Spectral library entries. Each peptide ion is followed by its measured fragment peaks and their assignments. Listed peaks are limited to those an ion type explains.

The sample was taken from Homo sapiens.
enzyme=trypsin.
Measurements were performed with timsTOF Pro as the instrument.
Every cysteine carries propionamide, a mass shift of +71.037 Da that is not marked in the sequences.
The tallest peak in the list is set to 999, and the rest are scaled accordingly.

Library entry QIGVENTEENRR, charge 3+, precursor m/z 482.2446
214.158=25 "a2"
244.095=15 "int(EN)"
380.226=17 "b4-H2O"
402.701=60 "y6++"
428.238=27 "y3-NH3"
445.268=38 "y3"
451.210=30 "y7-NH3++"
459.728=165 "y7++"
476.239=155 "prec-H2O+++"
509.276=42 "b5-H2O"
515.241=54 "y8-H2O++"
515.734=58 "y8-NH3++"
524.245=385 "y8++"
557.279=74 "y4-NH3"
573.779=55 "y9++"
593.293=37 "y10-H2O++"
593.781=44 "y10-NH3++"
602.290=999 "y10++"
623.315=17 "b6-H2O"
627.299=21 "b11-NH3++"
650.326=16 "y11-NH3++"
658.833=92 "y11++"
686.324=73 "y5-NH3"
703.343=15 "y5"
724.361=29 "b7-H2O"
787.368=57 "y6-NH3"
901.410=45 "y7-NH3"
918.436=27 "y7"
1030.456=52 "y8-NH3"
Posterior probability: 0.99

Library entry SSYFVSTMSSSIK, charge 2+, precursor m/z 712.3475
283.144=81 "int(YF-CO)"
311.139=25 "int(YF)"
320.125=343 "b3-H2O"
334.177=27 "int(FVS)"
338.136=150 "b3"
347.229=30 "y3"
398.172=39 "int(SYF)"
410.208=35 "int(YFV)"
434.264=66 "y4"
467.188=37 "b4-H2O"
485.204=150 "b4"
521.293=109 "y5"
556.277=31 "a5"
566.261=47 "b5-H2O"
584.276=43 "b5"
652.336=188 "y6"
753.377=296 "y7"
822.399=63 "y8-H2O"
840.412=999 "y8"
921.460=73 "y9-H2O"
939.478=679 "y9"
1086.546=361 "y10"
1249.610=43 "y11"
Posterior probability: 0.99

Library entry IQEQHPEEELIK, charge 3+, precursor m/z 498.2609
260.196=125 "y2"
356.146=229 "int(PEE)"
388.137=89 "int(EEE)"
429.235=116 "y7++"
502.327=101 "y4"
523.227=96 "int(QEQH)"
598.275=498 "int(PEEEL)"
626.314=200 "y10++"
631.370=139 "y5"
681.831=303 "y11-NH3++"
711.353=126 "int(PEEELI)"
760.403=142 "y6"
857.463=999 "y7"
976.506=158 "y8-H2O"
994.516=131 "y8"
1103.469=345 "b9-NH3"
1120.499=135 "b9"
1121.497=168 "b9 iso1"
1233.568=129 "b10"
Posterior probability: 0.99

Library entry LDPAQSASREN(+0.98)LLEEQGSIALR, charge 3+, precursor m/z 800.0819
359.240=141 "y3"
412.182=56 "int(DPAQ)"
472.325=87 "y4"
501.761=53 "y9++"
507.256=57 "b5-H2O"
528.258=148 "b10++"
559.354=68 "y5"
585.776=68 "b11++"
616.379=569 "y6"
642.318=231 "b12++"
698.863=99 "b13++"
724.041=549 "y20+++"
724.378=999 "y20+++ iso1"
727.415=73 "y7-NH3"
744.434=266 "y7"
763.385=65 "b14++"
794.399=37 "prec-NH3+++"
814.935=48 "y14++"
858.452=59 "y15++"
858.955=75 "y15++ iso1"
873.476=322 "y8"
937.486=286 "y17++"
1001.511=269 "y18++"
1037.030=127 "y19++"
1055.503=64 "b10"
1085.557=314 "y20++"
1115.605=110 "y10"
Posterior probability: 0.98

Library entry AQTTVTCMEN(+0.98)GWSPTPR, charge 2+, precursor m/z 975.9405
384.185=274 "b4-H2O"
402.195=157 "b4"
452.256=119 "y4-H2O"
470.274=601 "y4"
483.256=909 "b5-H2O"
501.268=646 "b5"
514.233=129 "y9-NH3++"
557.308=898 "y5"
584.307=575 "b6-H2O"
602.310=271 "b6"
743.393=286 "y6"
776.376=138 "b7"
800.414=365 "y7"
825.855=131 "y14++"
876.393=286 "y15++"
889.384=116 "b8-H2O"
907.400=154 "b8"
915.431=815 "y8"
966.931=308 "prec-H2O++"
1044.472=696 "y9"
1175.519=558 "y10"
1349.572=402 "y11"
1450.609=999 "y12"
Posterior probability: 0.99